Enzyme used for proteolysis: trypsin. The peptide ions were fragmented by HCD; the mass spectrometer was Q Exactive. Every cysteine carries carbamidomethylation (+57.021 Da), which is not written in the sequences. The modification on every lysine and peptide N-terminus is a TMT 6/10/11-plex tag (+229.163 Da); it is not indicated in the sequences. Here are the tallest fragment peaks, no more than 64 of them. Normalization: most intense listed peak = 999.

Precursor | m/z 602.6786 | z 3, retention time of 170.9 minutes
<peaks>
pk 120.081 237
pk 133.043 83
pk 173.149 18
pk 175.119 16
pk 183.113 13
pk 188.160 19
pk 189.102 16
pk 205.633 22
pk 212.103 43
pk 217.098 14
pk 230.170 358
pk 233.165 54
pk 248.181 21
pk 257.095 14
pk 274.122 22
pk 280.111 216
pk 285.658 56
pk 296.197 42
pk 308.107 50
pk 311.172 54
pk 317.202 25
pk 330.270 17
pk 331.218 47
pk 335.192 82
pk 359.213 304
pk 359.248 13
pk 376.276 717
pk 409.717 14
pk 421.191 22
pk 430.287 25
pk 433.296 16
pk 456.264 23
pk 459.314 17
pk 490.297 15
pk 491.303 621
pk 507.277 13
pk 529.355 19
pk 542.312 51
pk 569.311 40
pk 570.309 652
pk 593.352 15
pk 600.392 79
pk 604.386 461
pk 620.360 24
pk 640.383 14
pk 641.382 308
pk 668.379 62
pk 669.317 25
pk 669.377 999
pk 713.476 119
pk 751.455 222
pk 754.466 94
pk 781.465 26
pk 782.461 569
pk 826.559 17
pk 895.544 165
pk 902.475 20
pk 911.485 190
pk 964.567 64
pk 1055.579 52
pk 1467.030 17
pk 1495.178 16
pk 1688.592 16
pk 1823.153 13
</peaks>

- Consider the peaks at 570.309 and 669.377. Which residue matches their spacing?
  A gap of 99.068 fits valine (V), residue mass 99.068.

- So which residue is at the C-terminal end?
  The residue is lysine (K).

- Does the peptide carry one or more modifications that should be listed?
  No modifications to list.

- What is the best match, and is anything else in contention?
  EPNVLICFIDK, 99%

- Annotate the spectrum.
  669.377  b4
376.276  y1
570.309  b3
491.303  y2
782.461  b5
604.386  y3
230.170  tag ion
641.382  a4
359.213  b1
120.081  Imm-F
751.455  y4
280.111  internal CF-CO
911.485  y5
895.544  b6
754.466  a5
133.043  Imm-C(cam)
311.172  internal PNV
1055.579  b7
542.312  a3
308.107  internal CF
331.218  a1
212.103  internal PN
456.264  b2
421.191  internal ICF
274.122  internal IC
359.248  y1-NH3

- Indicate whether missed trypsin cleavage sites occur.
  None.

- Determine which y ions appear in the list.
  y1, y2, y3, y4 and y5.